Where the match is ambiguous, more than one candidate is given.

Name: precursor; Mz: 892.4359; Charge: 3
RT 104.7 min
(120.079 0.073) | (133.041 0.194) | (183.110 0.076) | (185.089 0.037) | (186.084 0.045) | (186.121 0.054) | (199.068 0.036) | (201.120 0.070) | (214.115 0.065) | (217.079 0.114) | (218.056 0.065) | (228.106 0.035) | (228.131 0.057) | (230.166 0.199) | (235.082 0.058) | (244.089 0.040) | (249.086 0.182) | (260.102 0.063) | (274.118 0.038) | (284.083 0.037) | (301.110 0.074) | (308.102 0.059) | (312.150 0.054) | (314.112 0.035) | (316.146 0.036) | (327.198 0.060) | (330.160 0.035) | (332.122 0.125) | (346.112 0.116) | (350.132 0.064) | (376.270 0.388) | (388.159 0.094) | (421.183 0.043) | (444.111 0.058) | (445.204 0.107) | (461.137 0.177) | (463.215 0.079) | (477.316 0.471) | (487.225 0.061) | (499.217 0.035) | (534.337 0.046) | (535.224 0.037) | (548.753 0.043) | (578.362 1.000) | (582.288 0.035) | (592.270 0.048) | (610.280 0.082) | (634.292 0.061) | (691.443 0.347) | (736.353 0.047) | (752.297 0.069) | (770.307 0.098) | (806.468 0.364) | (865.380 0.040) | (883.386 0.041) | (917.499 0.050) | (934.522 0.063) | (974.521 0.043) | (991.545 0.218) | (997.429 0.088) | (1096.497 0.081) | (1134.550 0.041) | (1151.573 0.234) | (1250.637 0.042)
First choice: M(ox)TTLFC(cam)INVLSEVC(cam)GQDITTK(tmt)
Assignment confidence: high, 99%
Modified residues: oxidation on M1, carbamidomethylation on C6, carbamidomethylation on C14 and a TMT 6/10/11-plex tag on K21
Explained intensity: 93%
Backbone bonds with an ion: 17 of 20
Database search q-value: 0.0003
Protein: Serine/threonine-protein phosphatase 2A 65 kDa regulatory subunit A alpha isoform (Ppp2r1a, Q76MZ3)
Residues: 499-519
Taxon: Mus musculus
Measured neutral mass: 2674.286 Da
Order not fixed by the main ion series: M1-T2, L10-E12
Peak annotations:
(120.079 0.073) [immonium F] | (133.041 0.194) [immonium C(cam)] | (183.110 0.076) [internal LS-H2O] | (185.089 0.037) [b2-CH4SO] | (186.084 0.045) [internal GQ] | (186.121 0.054) [internal NV-CO] | (199.068 0.036) [internal SE-H2O] | (201.120 0.070) [internal LS] | (214.115 0.065) [internal NV] | (217.079 0.114) [internal SE] | (218.056 0.065) [internal C(cam)G] | (228.106 0.035) [?] | (228.131 0.057) [internal IN] | (230.166 0.199) [cleaved tag] | (235.082 0.058) [?] | (244.089 0.040) [internal QD] | (249.086 0.182) [b2] | (260.102 0.063) [internal VC(cam)] | (274.118 0.038) [internal C(cam)I] | (284.083 0.037) [?] | (301.110 0.074) [internal GQD] | (308.102 0.059) [internal FC(cam)] | (312.150 0.054) [internal LSE-H2O] | (314.112 0.035) [?] | (316.146 0.036) [internal SEV] | (327.198 0.060) [internal INV] | (330.160 0.035) [internal LSE] | (332.122 0.125) [b3-H2O] | (346.112 0.116) [internal C(cam)GQ] | (350.132 0.064) [b3] | (376.270 0.388) [y1] | (388.159 0.094) [internal C(cam)IN] | (421.183 0.043) [internal LFC(cam)] | (444.111 0.058) [?] | (445.204 0.107) [b4-H2O] | (461.137 0.177) [internal C(cam)GQD] | (463.215 0.079) [b4] | (477.316 0.471) [y2] | (487.225 0.061) [internal C(cam)INV] | (499.217 0.035) [?] | (534.337 0.046) [?] | (535.224 0.037) [internal FC(cam)IN] | (548.753 0.043) [?] | (578.362 1.000) [y3] | (582.288 0.035) [a5] | (592.270 0.048) [b5-H2O] | (610.280 0.082) [b5] | (634.292 0.061) [?] | (691.443 0.347) [y4] | (736.353 0.047) [?] | (752.297 0.069) [b6-H2O] | (770.307 0.098) [b6] | (806.468 0.364) [y5] | (865.380 0.040) [b7-H2O] | (883.386 0.041) [b7] | (917.499 0.050) [y6-NH3] | (934.522 0.063) [y6] | (974.521 0.043) [y7-NH3] | (991.545 0.218) [y7] | (997.429 0.088) [b8] | (1096.497 0.081) [b9] | (1134.550 0.041) [y8-NH3] | (1151.573 0.234) [y8] | (1250.637 0.042) [y9]

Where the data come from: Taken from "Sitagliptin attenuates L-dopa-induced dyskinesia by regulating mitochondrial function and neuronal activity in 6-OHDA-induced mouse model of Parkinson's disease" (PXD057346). The sample is from Mus musculus. Sample conditions: run type: fraction series; material: striatum; mixed conditions: vehicle + L-dopa and sitagliptin + L-dopa; fraction: fraction 03. Digestion protease: trypsin. Fragmentation was carried out by HCD, with Orbitrap Exploris 240 as the instrument.